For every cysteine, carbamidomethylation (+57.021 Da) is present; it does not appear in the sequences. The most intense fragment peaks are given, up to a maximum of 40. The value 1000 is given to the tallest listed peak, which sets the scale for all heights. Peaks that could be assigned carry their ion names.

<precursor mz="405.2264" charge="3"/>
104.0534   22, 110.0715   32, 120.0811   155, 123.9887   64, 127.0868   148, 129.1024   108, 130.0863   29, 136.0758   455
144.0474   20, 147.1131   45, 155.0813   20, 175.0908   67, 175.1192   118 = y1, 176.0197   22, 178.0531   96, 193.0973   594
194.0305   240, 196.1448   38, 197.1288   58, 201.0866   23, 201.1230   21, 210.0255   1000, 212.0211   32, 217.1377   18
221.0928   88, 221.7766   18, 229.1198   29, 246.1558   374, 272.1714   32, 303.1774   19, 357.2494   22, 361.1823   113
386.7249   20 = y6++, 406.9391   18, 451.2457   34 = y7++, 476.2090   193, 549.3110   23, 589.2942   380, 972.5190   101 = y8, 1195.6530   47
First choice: QLAELEAQRR, probability 90%
Mass error: -0.1 ppm; Explained intensity: 6%; Cleavages seen: 4 of 9; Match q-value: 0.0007; Observed mass: 1212.657 Da

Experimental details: Enzyme: trypsin. Instrument: Orbitrap Fusion. Fragments with a clear isotope pattern were recalculated as singly charged ions.